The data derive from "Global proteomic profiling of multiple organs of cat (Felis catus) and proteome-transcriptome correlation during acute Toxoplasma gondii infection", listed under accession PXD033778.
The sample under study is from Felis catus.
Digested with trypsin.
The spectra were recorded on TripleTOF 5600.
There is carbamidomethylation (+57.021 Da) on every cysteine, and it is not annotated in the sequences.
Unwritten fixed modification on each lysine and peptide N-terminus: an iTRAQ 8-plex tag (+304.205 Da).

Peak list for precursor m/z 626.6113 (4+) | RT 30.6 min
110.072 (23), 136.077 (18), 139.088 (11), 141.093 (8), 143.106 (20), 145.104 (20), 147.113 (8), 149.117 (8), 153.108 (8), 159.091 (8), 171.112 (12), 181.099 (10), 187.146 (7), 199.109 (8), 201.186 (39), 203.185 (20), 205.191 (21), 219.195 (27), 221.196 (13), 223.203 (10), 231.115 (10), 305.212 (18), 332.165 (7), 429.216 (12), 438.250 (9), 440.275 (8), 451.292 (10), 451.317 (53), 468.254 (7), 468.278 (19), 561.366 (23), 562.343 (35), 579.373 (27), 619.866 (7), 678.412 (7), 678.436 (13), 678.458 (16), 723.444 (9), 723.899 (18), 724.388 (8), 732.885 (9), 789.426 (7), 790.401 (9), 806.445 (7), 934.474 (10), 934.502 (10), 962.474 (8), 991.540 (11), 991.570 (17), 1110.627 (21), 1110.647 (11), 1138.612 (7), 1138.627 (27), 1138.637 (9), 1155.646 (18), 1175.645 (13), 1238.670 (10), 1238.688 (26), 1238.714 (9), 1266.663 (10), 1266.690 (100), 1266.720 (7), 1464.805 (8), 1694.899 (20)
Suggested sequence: YVRPGGGFQPTFTLVQK
Est. probability: 0.99
Runners-up: nothing close
Molecular formula: C103[13C]14H183N29[15N]2O29 | Calculated mass: 2502.4208 Da | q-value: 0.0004 | Protein's organism: Felis catus | Neutral mass: 2502.416 Da
Fragment matches: immonium Y 136.077; tag ion 305.212; a1 440.275; y1 451.317; b1 468.278; y2-H2O 561.366; y2-NH3 562.343; y2 579.373; y3 678.436; b3 723.444; b11-H2O++ 723.899; b11-NH3++ 724.388; b11++ 732.885; b12++ 806.445; b7 991.570; a8 1110.627; b8 1138.627; a9 1238.688; b9 1266.690; b11 1464.805; b13-H2O 1694.899